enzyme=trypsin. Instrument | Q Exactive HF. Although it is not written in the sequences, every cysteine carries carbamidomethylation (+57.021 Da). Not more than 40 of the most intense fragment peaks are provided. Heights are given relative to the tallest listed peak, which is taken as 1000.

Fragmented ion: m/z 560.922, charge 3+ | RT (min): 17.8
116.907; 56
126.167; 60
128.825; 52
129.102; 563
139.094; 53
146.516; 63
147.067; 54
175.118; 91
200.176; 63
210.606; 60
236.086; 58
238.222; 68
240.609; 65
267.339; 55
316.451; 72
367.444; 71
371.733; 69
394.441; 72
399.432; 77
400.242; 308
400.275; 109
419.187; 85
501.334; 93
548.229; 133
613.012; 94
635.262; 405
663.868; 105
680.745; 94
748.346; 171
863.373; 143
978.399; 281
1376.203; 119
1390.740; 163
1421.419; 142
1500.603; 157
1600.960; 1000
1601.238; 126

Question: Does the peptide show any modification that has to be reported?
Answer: No, none to report.

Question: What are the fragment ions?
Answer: y1 +R 175.118, y3 +ED 419.187, y4 +E 548.229, y5 +S 635.262, y6 +L 748.346, y7 +D 863.373, y8 +D 978.399

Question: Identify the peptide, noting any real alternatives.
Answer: KEETSKDDLSEEDR 99%

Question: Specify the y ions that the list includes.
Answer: y1, y3, y4, y5, y6, y7 and y8.

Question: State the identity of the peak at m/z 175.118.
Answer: The signal at m/z 175.118 corresponds to y1, namely the last residue (R), charge 1+.